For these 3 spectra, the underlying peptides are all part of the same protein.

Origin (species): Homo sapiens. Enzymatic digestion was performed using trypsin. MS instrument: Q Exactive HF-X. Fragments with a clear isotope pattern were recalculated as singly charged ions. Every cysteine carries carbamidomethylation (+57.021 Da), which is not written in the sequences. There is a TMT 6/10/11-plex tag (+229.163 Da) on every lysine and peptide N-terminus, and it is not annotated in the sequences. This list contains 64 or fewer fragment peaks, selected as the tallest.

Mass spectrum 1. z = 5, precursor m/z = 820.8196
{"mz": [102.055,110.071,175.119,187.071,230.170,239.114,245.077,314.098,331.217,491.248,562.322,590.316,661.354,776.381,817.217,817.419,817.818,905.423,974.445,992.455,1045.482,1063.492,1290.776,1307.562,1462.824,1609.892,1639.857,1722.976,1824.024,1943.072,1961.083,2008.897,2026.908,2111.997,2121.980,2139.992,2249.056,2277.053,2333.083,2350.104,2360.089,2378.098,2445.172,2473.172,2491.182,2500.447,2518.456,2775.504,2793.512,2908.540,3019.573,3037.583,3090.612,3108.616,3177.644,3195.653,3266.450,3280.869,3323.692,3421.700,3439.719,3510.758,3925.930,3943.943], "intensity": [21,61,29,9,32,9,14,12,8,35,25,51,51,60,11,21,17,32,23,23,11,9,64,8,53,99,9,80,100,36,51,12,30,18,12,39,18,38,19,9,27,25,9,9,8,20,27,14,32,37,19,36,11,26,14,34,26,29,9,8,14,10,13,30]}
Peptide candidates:
1. TCVADESAEN[Deamidated]CDKSLHTLFGDKLCTVATLR 98%
Fragment assignments: 1824.024 y14; 1609.892 y12; 1722.976 y13; 1290.776 y9; 110.071 immonium H; 776.381 b5; 1462.824 y11; 590.316 b3; 661.354 b4; 1961.083 y15; 2139.992 b15; 2277.053 b16; 2908.540 y21; 1943.072 y15-18; 3037.583 y22; 491.248 b2; 3195.653 y24; 905.423 b6; 2793.512 y20; 230.170 intact tag; 2026.908 b14; 175.119 y1; 2518.456 y18; 2360.089 b17-18; 3108.616 y23; 2378.098 b17; 562.322 a3; 974.445 b7-18; 992.455 b7; 102.055 immonium E; 817.419 precursor-17^5+; 2500.447 y18-18; 3019.573 y22-18; 2249.056 a16; 2111.997 a15; 245.077 int. DE; 3177.644 y24-18; 3439.719 y26; 2775.504 y20-18; 3925.930 b29; 2008.897 b14-18; 2121.980 b15-18; 3090.612 y23-18; 817.217 precursor-18^5+; 1045.482 b8-18; 3510.758 y27; 2350.104 a17; 2473.172 b18-18; 239.114 int. HT; 187.071 int. AD; 1063.492 b8; 1307.562 b10; 331.217 b1; 2491.182 b18; 3421.700 y26-18

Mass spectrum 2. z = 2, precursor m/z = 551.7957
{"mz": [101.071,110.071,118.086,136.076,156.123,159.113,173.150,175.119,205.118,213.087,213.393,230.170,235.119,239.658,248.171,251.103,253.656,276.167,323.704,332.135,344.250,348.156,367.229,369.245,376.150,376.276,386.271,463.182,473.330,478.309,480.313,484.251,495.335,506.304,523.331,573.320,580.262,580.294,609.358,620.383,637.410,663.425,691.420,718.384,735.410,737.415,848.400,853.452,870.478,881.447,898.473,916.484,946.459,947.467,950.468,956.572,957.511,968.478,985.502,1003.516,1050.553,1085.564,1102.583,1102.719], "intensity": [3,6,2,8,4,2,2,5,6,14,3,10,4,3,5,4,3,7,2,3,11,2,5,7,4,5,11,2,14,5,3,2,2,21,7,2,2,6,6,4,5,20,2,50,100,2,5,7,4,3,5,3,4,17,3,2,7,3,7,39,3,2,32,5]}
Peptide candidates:
1. RHPDYSV 98%
Fragment assignments: 735.410 b4; 718.384 b4-17; 1102.583 precursor; 506.304 b2-17; 213.087 int. PD; 386.271 b1; 230.170 intact tag; 136.076 immonium Y; 523.331 b2; 957.511 a6; 985.502 b6; 110.071 immonium H; 205.118 y2; 898.473 b5; 376.150 int. PDY; 251.103 int. YS; 870.478 a5; 620.383 b3; 235.119 int. HP; 881.447 b5-17; 968.478 b6-17; 495.335 a2; 463.182 int. PDYS; 580.262 y5; 484.251 b6-18^2+; 118.086 y1

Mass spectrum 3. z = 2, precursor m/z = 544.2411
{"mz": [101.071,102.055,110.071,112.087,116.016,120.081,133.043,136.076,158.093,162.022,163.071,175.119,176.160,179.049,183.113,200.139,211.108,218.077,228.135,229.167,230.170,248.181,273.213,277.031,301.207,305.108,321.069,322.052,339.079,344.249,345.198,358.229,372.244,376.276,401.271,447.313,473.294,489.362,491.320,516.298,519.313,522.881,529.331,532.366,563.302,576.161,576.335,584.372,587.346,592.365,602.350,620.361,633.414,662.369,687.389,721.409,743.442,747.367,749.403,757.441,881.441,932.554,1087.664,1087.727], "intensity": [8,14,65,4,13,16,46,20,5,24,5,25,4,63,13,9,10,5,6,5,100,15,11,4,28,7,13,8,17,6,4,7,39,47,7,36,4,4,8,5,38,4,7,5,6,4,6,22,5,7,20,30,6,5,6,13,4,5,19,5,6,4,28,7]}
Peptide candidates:
1. AAFTECC 99%
Fragment assignments: 230.170 intact tag; 179.049 y1; 133.043 immonium C(cam); 372.244 b2; 519.313 b3; 620.361 b4; 301.207 b1; 602.350 b4-18; 749.403 b5; 339.079 y2; 120.081 immonium F; 102.055 immonium E; 321.069 y2-18; 721.409 a5; 273.213 a1; 491.320 a3; 592.365 a4; 344.249 a2

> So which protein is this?
Albumin (ALB, P02768).

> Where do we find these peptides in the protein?
TCVADESAENCDKSLHTLFGDKLCTVATLR (76-105), AAFTECC (187-193), RHPDYSV (361-367).

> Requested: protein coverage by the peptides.
Of 609 residues, they cover 44 (7%).